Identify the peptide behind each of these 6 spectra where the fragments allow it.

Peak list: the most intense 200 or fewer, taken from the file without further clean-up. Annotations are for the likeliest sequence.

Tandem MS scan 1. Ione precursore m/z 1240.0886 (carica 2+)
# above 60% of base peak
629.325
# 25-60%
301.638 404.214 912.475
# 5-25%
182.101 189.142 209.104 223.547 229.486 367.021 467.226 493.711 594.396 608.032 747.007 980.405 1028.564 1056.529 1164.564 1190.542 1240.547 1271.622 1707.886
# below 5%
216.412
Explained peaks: y7 at 629.33 | y10 at 912.48 | b13-H2O at 980.41 | y12 at 1056.53 | b15-H2O at 1190.54 | y15 at 1271.62
Best match: GSDGSGGPTGPAGPIGSAGSP[Oxidation]GLP[Oxidation]GAP[Oxidation]GAK
Confidence: 35%

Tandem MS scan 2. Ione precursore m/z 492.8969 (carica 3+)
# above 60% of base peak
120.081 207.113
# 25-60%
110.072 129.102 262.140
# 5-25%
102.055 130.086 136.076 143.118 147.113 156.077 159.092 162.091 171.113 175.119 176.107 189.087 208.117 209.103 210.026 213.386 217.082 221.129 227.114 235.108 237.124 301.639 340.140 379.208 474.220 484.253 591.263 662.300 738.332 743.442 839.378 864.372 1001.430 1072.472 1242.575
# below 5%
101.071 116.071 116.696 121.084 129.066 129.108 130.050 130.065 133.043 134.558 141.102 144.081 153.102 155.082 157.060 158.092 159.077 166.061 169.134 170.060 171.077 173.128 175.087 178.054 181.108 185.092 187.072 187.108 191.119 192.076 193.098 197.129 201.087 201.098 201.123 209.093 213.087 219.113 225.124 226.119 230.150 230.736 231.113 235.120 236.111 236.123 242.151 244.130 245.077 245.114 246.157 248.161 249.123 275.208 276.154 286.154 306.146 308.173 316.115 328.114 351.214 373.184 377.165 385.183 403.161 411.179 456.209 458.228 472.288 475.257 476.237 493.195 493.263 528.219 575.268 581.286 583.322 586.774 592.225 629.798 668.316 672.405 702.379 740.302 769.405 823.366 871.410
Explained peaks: imm(H) at 110.07 | imm(F) at 120.08 | imm(F) iso1 at 121.08 | y1-H2O at 129.10 | y1-NH3 at 130.09 | internal AV-CO at 143.12 | y1 at 147.11 | imm(W) at 159.09 | internal AV at 171.11 | internal AH-CO at 181.11 | internal PD-CO at 185.09 | y3 2+ at 189.09 | internal FA-CO at 191.12 | a2 at 207.11 | a2 iso1 at 208.12 | internal AH at 209.10 | internal PD at 213.09 | internal FA at 219.11 | b2 at 235.11 | b2 iso1 at 236.11 | internal AVA at 242.15 | y2-H2O at 244.13 | y2-NH3 at 245.11 | y2 at 262.14 | b3 at 306.15 | internal VAH at 308.17 | internal PDD at 328.11 | internal HW[Oxidation] at 340.14 | y3 at 377.17 | internal AVAH at 379.21 | internal AHW[Oxidation] at 411.18 | y4-H2O at 456.21 | y4 at 474.22 | internal HW[Oxidation]ST at 528.22 | y5 at 575.27 | y6 at 662.30 | y7 at 864.37 | y8 at 1001.43 | y9 at 1072.47 | y11 at 1242.58
Best match: SFAVAHW[Oxidation]STPDDK
Confidence: 75%

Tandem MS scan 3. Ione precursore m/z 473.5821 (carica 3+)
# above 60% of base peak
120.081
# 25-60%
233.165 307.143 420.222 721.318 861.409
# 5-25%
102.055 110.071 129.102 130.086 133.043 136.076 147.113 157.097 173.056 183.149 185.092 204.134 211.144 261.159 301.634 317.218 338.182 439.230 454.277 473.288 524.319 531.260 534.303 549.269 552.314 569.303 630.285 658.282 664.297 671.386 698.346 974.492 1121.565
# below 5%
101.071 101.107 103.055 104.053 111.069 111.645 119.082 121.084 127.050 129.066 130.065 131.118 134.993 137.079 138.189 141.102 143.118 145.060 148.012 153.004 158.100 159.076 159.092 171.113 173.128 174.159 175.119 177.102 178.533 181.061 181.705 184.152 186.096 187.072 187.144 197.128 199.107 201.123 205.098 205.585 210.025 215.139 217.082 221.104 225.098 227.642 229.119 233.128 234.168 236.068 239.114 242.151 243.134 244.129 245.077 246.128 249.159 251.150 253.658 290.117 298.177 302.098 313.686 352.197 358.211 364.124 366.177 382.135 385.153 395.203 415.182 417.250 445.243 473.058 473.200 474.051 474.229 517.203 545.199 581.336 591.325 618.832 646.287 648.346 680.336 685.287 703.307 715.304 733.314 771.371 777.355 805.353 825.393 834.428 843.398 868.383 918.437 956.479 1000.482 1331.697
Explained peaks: imm(K) at 101.11 | imm(E) at 102.06 | imm(H) at 110.07 | imm(F) at 120.08 | imm(F) iso1 at 121.08 | y1-H2O at 129.10 | y1-NH3 at 130.09 | imm(Y) at 136.08 | imm(Y) iso1 at 137.08 | internal LG-CO at 143.12 | y1 at 147.11 | a2 at 157.10 | a2 iso1 at 158.10 | internal LG at 171.11 | internal PI-CO at 183.15 | internal PI-CO iso1 at 184.15 | b2 at 185.09 | b2 iso1 at 186.10 | y2 at 204.13 | internal PI at 211.14 | internal ED-CO at 217.08 | y4 2+ at 227.64 | internal IF-CO at 233.17 | internal IF-CO iso1 at 234.17 | internal ED at 245.08 | internal HL at 251.15 | internal IF at 261.16 | b3 at 298.18 | y3 at 317.22 | internal PIF at 358.21 | internal EDH-H2O at 364.12 | internal DHL at 366.18 | internal EDH at 382.14 | a4 at 417.25 | b4 at 445.24 | y4 at 454.28 | internal YEDH at 545.20 | y5 at 569.30 | y6-H2O at 680.34 | y6 at 698.35 | y7-H2O at 843.40 | y7 at 861.41 | y8-H2O at 956.48 | y8 at 974.49 | y9 at 1121.57 | y11 at 1331.70
Best match: SPIFIYEDHLGK
Confidence: 99%
PTMs: none
Molecular formula: C67H99N15O19
Share of listed intensity explained: 58%
Residues whose order the peaks leave open: none

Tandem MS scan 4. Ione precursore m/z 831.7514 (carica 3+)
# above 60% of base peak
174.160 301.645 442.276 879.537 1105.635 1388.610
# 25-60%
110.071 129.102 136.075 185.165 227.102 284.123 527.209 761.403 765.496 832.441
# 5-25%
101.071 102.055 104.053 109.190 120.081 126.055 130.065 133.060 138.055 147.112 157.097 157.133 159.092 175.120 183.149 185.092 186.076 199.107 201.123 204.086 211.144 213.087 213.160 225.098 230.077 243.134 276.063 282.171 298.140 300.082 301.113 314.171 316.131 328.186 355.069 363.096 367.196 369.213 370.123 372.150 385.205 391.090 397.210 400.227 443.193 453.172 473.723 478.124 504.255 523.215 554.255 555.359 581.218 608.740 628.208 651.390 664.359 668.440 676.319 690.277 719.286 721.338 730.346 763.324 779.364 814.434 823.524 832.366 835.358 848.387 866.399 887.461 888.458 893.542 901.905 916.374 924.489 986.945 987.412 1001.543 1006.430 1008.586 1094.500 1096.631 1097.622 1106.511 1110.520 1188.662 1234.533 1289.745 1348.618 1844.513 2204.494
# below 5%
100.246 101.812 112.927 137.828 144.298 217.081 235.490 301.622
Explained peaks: imm(Q) at 101.07 | imm(E) at 102.06 | imm(H) at 110.07 | imm(F) at 120.08 | imm(Y) at 136.08 | y1 at 175.12 | internal PEG at 284.12 | y4 at 442.28 | b9-NH3 2+ at 473.72 | internal PFYD at 523.22 | b5 at 554.26 | y5 at 555.36 | y6 at 668.44 | y7 at 765.50 | b7 at 779.36 | y15 2+ at 814.43 | b8-H2O at 848.39 | b8 at 866.40 | y9 at 879.54 | y10 at 1008.59 | y11 at 1105.64 | b10 at 1110.52 | b12 at 1388.61
Best match: TSLDHPQSPFYDPEGGPIIPVAR
Confidence: 99%
PTMs: none
Molecular formula: C113H169N29O35
Share of listed intensity explained: 35%
Source protein: Spondin-1 (spon1.L, A0A974D1D6)
Species: Xenopus laevis
Residues whose order the peaks leave open: T1-H5, P6-Q7, P9-F10, Y11-D12, P20-A22

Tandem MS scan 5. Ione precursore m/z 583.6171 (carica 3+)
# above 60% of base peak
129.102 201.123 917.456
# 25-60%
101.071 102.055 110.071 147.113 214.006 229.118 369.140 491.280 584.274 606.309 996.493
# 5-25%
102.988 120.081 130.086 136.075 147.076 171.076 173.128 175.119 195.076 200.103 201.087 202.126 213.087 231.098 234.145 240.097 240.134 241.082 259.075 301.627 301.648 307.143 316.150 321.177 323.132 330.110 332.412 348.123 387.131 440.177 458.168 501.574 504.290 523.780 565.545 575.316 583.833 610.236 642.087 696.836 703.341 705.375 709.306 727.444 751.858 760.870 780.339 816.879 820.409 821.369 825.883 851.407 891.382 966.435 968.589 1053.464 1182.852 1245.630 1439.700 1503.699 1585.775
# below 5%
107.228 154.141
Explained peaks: imm(Q) at 101.07 | imm(E) at 102.06 | y1-H2O at 129.10 | y1-NH3 at 130.09 | y1 at 147.11 | a2 at 201.12 | a2 iso1 at 202.13 | b2 at 229.12 | y2 at 234.15 | y3 at 321.18 | internal M[Oxidation]AE-H2O at 330.11 | internal M[Oxidation]AE at 348.12 | y5 at 491.28 | y6 at 606.31 | y13 2+ at 696.84 | y7 at 705.38 | y14-H2O 2+ at 751.86 | y14 2+ at 760.87 | y15-NH3 2+ at 816.88 | y8 at 820.41 | y9 at 917.46 | y12 at 1245.63 | y14-NH3 at 1503.70 | y15-CH4SO at 1585.78
Best match: VEQM[Oxidation]AEKPDVN[Deamidated]GISSK
Confidence: 99%
PTMs: oxidation on M4 and deamidation on N11
Molecular formula: C72H121N19O29S
Share of listed intensity explained: 49%
Residues whose order the peaks leave open: V1-E2, A5-K7, G12-I13

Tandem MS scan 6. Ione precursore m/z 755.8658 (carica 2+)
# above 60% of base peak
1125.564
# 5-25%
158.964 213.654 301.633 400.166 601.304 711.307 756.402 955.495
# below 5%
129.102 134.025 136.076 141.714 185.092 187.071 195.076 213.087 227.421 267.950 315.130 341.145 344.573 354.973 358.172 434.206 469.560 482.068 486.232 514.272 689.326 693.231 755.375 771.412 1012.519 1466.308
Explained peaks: internal AP[Oxidation] at 185.09 | b2 at 187.07 | b4 at 315.13 | y6 at 514.27 | y7 at 601.30 | y9 at 771.41 | y11 at 955.50 | y12 at 1012.52 | y13 at 1125.56
Best match: GEAGAP[Oxidation]GPSGISGPAGGR
Confidence: 40%

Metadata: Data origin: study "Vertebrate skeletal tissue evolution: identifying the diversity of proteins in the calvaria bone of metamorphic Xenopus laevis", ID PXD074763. Origin (species): Xenopus laevis. The study characterises the protein composition of calvaria (frontoparietal) bone from metamorphic Xenopus laevis tadpoles, to compare variation between sister proteins produced by gene duplication. Bone matrix proteins were extracted sequentially with guanidine (E1) and then EDTA (E2) and analysed by shotgun proteomics. Stage NF60 calvaria cleaned with collagenase/trypsin and dried, chondroitinase-treated, then extracted sequentially with 4 M guanidine (E1) and 0.5 M EDTA (E2). SP3 cleanup and trypsin digestion, reversed-phase nanoLC on UltiMate 3000 with Q Exactive HF-X, HCD. The peptides come from proteins digested with trypsin. Tandem mass spectra were obtained on Q Exactive HF-X. Fragment m/z values are singly charged equivalents where a charge could be assigned, and as recorded otherwise.